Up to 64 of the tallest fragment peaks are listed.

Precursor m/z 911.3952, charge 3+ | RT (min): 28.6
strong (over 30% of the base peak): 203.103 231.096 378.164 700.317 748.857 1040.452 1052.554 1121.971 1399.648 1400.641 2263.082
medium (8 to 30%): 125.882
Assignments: y11 (1399.648), y11++ (700.317), b2 +TE (231.096), b3 +F (378.164), a2 (203.103), y11 M+1 (1400.641)
Top candidate: TEFLYMNSDTMPDEEKQYEAYK
Probability: 60%
Measured neutral mass: 2731.164 Da

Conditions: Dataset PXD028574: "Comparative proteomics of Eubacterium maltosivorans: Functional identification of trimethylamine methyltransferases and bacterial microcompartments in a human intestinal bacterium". Organism(s): Eubacterium maltosivorans. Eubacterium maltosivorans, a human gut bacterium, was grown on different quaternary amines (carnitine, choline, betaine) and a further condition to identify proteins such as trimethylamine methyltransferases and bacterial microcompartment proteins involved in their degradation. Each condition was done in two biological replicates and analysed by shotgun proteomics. Cell pellets were sonicated, reduced (DTT), denatured (urea), alkylated (acrylamide), cleaned up by PAC on speedbeads, trypsin-digested overnight; peptides analysed by nanoLC-MS/MS on an Orbitrap Exploris 480. Experimental condition: material: cells; medium: basal medium with 2.5 g/L peptone and 2.5 g/L yeast extract; time: late exponential phase. The peptides come from proteins digested with trypsin. The mass spectrometer used was Orbitrap Exploris 480, with HCD as the fragmentation method.